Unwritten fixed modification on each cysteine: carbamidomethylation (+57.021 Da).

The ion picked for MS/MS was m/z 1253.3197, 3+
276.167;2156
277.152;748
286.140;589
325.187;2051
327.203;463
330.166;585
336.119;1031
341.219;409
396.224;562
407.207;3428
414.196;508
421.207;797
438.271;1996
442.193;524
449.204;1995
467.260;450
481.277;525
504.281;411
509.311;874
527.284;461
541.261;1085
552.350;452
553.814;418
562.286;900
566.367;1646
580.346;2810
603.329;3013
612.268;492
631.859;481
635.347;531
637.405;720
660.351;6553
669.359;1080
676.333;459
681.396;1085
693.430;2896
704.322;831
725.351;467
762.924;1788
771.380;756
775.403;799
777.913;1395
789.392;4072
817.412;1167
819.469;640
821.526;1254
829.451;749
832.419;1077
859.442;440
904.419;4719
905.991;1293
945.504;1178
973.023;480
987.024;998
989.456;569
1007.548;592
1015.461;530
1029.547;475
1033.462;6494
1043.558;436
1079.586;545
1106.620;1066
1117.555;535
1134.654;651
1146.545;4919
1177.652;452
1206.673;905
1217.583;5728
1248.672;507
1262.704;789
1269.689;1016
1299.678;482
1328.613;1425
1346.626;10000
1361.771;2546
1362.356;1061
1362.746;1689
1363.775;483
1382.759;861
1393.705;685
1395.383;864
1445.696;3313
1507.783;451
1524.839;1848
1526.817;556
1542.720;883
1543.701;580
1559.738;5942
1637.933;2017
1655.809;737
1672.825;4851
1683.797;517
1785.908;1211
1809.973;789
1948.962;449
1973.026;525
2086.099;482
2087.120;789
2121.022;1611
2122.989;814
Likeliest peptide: IAAPQVLKPTDQVYIGDYILNVEALEDEGPVMTR - 99%
Chemical formula: C168H269N41O54S
Monoisotopic mass: 3756.9284 Da
Matched intensity: 77%
Cleavages seen: 24 of 33
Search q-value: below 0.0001
Order not fixed by the main ion series: I1-Q5, P9-D11, G16-D17, P30-V31, T33-R34
Assignments: {"y2": 276.167, "IGD internal": 286.140, "PQV internal": 325.187, "KPT internal": 327.203, "GDY internal": 336.119, "QVL internal": 341.219, "APQV internal": 396.224, "y3": 407.207, "NVEA internal": 414.196, "PQVL internal": 438.271, "PTDQ internal": 442.193, "YIGD internal": 449.204, "b5": 481.277, "QVYI internal": 504.281, "PTDQV internal": 541.261, "a6": 552.350, "PQVLK internal": 566.367, "b6": 580.346, "y5": 603.329, "b12²⁺": 631.859, "y6": 660.351, "b13²⁺": 681.396, "b7": 693.430, "PTDQVY internal": 704.322, "b14²⁺": 762.924, "y7-H2O": 771.380, "y7": 789.392, "b15²⁺": 819.469, "b8": 821.526, "y8": 904.419, "b18²⁺": 987.024, "y9": 1033.462, "b19²⁺": 1043.558, "y20²⁺": 1117.555, "b11": 1134.654, "y10": 1146.545, "b22²⁺": 1206.673, "y11": 1217.583, "b12": 1262.704, "y12-H2O": 1328.613, "y12": 1346.626, "b13": 1361.771, "y13": 1445.696, "b14": 1524.839, "y14-NH3": 1542.720, "y14": 1559.738, "b15": 1637.933, "y15-NH3": 1655.809, "y15": 1672.825, "y16": 1785.908, "b17": 1809.973, "y17": 1948.962, "b18": 1973.026, "y19": 2121.022}

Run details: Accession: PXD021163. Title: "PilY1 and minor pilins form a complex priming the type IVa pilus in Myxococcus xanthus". Organism: Myxococcus xanthus DK 1622. The sample: strain: DK1622 derivative. The protease here was trypsin. The experiment used Q Exactive as its mass spectrometer.